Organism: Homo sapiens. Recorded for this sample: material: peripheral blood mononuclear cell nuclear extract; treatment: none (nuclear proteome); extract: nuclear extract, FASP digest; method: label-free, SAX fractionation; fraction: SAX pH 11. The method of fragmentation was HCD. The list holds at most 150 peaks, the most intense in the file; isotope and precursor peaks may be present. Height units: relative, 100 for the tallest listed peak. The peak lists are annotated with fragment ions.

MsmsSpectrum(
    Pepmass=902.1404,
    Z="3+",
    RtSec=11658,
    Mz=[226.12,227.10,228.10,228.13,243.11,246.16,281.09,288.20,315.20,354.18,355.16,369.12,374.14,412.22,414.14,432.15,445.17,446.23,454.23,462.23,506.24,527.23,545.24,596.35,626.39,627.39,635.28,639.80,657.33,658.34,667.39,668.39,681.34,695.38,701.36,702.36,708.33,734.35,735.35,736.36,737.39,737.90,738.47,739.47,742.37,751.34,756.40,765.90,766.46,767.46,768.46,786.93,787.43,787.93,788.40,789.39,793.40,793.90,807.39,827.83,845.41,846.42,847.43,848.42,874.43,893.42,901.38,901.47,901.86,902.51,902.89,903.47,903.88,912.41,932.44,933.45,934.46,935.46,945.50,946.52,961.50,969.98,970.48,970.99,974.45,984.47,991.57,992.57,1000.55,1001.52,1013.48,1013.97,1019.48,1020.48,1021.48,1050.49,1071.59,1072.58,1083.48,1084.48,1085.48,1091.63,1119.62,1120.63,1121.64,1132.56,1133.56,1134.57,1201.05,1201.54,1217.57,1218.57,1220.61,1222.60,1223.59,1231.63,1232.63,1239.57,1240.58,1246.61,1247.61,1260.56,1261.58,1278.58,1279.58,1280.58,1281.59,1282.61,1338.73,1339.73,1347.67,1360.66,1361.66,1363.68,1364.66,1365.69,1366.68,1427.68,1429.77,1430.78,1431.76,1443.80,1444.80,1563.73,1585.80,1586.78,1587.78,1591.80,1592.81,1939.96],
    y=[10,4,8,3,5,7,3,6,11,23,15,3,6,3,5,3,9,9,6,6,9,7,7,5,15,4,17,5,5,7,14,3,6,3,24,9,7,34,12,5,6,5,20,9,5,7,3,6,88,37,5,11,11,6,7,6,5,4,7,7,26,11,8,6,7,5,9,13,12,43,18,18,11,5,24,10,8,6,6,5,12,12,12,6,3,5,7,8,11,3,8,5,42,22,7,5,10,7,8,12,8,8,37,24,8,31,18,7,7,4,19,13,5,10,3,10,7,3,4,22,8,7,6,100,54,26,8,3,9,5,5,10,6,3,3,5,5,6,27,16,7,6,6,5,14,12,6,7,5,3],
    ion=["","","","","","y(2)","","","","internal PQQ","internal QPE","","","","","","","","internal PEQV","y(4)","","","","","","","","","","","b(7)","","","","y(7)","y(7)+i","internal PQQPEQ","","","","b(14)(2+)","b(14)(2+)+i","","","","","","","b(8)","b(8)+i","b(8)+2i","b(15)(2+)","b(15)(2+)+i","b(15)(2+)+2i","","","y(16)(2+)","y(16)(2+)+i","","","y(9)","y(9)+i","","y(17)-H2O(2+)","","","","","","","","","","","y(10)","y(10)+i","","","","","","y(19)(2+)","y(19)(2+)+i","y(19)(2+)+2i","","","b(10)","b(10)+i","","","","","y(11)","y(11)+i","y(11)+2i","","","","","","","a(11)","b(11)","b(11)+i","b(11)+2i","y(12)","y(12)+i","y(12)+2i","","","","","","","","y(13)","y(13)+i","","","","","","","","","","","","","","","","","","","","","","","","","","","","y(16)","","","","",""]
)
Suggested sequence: RGAAPTLVPQQPEQVLSSGSPAASEAR
Confidence: confident, 99%
Mods: none
Theoretical neutral mass: 2703.3940 Da
Explained intensity: 38%
Backbone bonds with an ion: 12 of 26
Protein: Pro-interleukin-16 (IL16, Q14005)
Location: 889-915
Species: Homo sapiens
Precursor neutral mass: 2703.399 Da